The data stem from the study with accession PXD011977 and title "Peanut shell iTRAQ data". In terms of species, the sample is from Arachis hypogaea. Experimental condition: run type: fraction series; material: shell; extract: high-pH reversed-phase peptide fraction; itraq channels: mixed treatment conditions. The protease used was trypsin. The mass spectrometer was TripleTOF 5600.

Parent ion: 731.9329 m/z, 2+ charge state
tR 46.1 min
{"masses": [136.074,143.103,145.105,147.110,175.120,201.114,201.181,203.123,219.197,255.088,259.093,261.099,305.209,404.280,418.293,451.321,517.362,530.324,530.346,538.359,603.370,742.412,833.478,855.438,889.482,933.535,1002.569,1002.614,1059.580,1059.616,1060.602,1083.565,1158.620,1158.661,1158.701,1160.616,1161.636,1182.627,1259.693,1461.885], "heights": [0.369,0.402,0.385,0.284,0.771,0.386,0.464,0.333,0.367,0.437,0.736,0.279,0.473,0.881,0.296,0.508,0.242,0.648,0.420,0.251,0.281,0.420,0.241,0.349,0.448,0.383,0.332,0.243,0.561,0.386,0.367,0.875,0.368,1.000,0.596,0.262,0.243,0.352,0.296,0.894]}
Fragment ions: y1 175.120; y4 530.324; y6 742.412; y7 889.482; y8 1002.569; y9 1059.580; b1 404.280; b6 933.535
Best hit: [iTRAQ8plex]-VGLFPDILER, 0.99
PTMs: an iTRAQ 8-plex tag on the N-terminus; Theoretical neutral mass: 1461.8498 Da; Explained intensity: 25%; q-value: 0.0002; Neutral mass: 1461.851 Da; Order not fixed by the main ion series: P5-D6, I7-E9